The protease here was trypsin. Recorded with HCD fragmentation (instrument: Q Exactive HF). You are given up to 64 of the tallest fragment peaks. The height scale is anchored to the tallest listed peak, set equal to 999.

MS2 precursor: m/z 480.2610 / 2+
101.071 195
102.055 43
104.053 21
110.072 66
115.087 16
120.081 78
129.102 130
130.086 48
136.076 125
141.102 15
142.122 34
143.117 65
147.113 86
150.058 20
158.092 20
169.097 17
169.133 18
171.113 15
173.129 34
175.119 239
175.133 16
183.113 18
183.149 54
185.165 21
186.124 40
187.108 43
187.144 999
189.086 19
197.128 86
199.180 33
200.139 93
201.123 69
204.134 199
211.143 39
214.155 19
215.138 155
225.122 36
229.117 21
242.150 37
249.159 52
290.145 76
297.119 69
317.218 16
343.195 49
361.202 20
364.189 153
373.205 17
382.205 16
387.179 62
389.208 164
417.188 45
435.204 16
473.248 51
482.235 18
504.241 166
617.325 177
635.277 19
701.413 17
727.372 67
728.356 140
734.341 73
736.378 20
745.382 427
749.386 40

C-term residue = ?
Arginine, i.e. R.

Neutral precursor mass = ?
958.507 Da, obtained as 2 × (m/z − 1.00728).

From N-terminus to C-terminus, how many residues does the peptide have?
8 amino acid residues.

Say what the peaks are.
101.071 imm Q | 158.092 y1-NH3+ | 175.119 y1+ | 187.144 a2+ | 197.128 b2-H2O+ | 201.123 int. LD-CO | 214.155 int. IQ-CO | 215.138 b2+ | 229.117 int. LD | 242.150 int. IQ | 290.145 y2+ | 343.195 b3+ | 364.189 y6-H2O++ | 504.241 y4+ | 617.325 y5+ | 727.372 y6-H2O+ | 728.356 y6-NH3+ | 745.382 y6+

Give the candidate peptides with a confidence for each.
TIQLDVDR (prob. 0.99)

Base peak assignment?
m/z 187.144 corresponds to a2+, i.e. the first 2 residues (TI), charge 1+, minus CO.

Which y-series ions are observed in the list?
y1, y2, y4, y5 and y6.

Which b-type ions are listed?
b2 and b3.

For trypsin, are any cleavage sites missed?
None present.